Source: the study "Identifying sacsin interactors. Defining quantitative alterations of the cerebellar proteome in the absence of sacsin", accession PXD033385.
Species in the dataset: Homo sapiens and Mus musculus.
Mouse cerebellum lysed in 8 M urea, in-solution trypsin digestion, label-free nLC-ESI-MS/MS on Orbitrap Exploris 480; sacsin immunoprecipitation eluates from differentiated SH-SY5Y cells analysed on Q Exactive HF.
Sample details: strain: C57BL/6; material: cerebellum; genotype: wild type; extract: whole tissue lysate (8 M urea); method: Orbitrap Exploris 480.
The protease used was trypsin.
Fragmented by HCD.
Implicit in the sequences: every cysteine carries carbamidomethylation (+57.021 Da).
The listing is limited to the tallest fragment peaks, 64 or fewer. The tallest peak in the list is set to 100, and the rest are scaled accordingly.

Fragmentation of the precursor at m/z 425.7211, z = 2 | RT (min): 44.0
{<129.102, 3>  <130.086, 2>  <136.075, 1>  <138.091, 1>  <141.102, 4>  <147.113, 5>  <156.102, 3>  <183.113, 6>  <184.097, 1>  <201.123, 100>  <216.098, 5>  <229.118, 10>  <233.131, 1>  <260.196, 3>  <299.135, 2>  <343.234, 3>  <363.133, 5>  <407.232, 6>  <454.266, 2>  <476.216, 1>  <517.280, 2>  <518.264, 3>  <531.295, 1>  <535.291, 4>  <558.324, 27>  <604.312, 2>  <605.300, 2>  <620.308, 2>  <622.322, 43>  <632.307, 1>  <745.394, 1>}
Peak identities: 201.123 is a2, 622.322 is y5, 558.324 is y5-64, 229.118 is b2, 407.232 is y3, 363.133 is internal-SQM[+15.9949], 147.113 is y1, 216.098 is internal-SQ, 535.291 is y4, 518.264 is y4-17, 260.196 is y2, 343.234 is y3-64, 129.102 is y1-18, 130.086 is y1-17, 517.280 is y4-18, 605.300 is y5-17, 604.312 is y5-18, 476.216 is internal-LSQM[+15.9949]
Putative peptide: DLSQM[+15.9949]LK
Confidence: 98%
Other possibilities: none found
Mods: oxidation on M5; Formula: C35H63N9O13S; Monoisotopic mass: 849.4266 Da; Mass error: +1.2 ppm; Share of listed intensity explained: 90%; Measured neutral mass: 849.428 Da